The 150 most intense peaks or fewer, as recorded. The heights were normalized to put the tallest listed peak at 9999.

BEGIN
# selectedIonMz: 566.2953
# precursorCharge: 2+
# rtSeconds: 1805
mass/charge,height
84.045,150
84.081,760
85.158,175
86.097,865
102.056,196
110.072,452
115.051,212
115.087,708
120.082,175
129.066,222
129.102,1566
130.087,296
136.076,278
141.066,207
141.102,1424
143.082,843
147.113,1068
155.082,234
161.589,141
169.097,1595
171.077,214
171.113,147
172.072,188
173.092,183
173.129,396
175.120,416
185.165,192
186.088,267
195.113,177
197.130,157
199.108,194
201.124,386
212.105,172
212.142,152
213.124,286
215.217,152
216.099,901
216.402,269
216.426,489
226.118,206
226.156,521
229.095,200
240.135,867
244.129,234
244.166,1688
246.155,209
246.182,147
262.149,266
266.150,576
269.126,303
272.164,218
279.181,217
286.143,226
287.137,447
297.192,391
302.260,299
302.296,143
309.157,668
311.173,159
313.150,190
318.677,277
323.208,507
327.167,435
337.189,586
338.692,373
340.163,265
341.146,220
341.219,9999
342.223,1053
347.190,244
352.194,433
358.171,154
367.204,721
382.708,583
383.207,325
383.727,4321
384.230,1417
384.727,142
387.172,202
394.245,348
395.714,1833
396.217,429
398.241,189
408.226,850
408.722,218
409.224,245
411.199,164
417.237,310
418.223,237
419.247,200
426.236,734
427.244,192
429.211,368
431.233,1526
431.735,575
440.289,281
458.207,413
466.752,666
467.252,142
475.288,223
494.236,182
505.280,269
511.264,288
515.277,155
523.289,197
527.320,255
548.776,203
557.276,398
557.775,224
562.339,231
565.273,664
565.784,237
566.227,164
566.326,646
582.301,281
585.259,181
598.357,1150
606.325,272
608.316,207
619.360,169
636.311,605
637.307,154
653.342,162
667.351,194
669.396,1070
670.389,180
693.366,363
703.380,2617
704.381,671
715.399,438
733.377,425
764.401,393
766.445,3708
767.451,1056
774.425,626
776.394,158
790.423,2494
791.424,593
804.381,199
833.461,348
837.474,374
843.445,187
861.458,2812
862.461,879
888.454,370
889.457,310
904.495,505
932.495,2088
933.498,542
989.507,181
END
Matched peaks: y1 +K at 147.113, y2 +V at 246.182, y5 +SAA at 475.288, y6 +M at 606.325, y7 +P at 703.380, y7^2+ at 352.194, y8 +A at 774.425, y9 +N at 888.454, y10 +T at 989.507, b2 +AA at 143.082, b3 +T at 244.129, b4 +N at 358.171, b5 +A at 429.211, y1-H2O at 129.102, y1-NH3 at 130.087, b3-H2O at 226.118, b4-H2O at 340.163, b4-NH3 at 341.146, b5-H2O at 411.199, a2 at 115.087, K-NH3 immonium at 84.081, y7 isotope at 704.381, y9 isotope at 889.457
Interpretation: AATNAPMSAAVK - 90%
Molecular formula: C47H82N14O16S
Mass error: +0.6 ppm
Bond coverage: 8 of 11
Source protein: MRPL25 domain-containing protein (Esi_0058_0050, D7G4S4)
Taxon: Ectocarpus siliculosus
Precursor neutral mass: 1130.576 Da
Stretches of unproven order: S8-A10

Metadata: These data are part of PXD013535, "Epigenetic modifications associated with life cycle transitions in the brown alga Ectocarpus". The biological source of the sample is Ectocarpus siliculosus. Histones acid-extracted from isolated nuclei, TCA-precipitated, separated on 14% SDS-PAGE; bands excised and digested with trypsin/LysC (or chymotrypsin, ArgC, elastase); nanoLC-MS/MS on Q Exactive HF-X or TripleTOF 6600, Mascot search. Experimental condition: strain: Ec32; material: histones from isolated nuclei; extract: acid-extracted histones, SDS-PAGE gel band, protease digest. Digestion of the proteins employed trypsin. Instrument and fragmentation method: Q Exactive HF-X, HCD.